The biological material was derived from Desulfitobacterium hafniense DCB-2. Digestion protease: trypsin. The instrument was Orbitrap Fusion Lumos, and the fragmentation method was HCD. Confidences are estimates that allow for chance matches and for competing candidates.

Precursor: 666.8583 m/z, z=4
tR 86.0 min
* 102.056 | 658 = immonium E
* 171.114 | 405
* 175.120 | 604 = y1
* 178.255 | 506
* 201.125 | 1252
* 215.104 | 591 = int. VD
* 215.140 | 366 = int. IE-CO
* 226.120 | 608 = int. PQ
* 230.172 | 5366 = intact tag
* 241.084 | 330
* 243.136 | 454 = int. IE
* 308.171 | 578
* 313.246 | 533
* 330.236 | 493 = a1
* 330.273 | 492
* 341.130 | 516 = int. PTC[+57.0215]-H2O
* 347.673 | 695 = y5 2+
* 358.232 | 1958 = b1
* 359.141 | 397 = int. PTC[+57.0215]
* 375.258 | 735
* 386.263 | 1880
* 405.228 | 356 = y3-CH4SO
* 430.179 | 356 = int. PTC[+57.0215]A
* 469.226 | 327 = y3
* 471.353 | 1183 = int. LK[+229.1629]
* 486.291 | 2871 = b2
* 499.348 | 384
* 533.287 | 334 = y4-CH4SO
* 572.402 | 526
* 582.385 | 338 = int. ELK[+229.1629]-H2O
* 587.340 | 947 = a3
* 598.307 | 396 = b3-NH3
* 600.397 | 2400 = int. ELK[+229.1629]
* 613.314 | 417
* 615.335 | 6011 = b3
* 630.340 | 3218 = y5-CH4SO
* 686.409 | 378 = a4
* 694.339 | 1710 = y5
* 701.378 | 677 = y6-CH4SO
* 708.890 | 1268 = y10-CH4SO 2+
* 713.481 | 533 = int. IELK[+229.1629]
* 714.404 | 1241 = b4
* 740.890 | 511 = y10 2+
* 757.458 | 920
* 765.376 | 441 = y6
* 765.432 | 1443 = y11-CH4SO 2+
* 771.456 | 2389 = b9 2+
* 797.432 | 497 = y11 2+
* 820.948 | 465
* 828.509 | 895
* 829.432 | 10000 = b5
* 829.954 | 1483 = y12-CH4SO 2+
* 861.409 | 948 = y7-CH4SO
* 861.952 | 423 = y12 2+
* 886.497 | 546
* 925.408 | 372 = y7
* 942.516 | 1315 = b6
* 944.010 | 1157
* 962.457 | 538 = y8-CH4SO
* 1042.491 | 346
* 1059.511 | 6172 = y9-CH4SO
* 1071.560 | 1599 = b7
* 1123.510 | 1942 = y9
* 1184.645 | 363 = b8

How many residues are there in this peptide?
It contains 18 residues.

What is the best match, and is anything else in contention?
[+229.1629]-QQEVDIELK[+229.1629]PTC[+57.0215]APQFM[+15.9949]R
P(correct): 0.99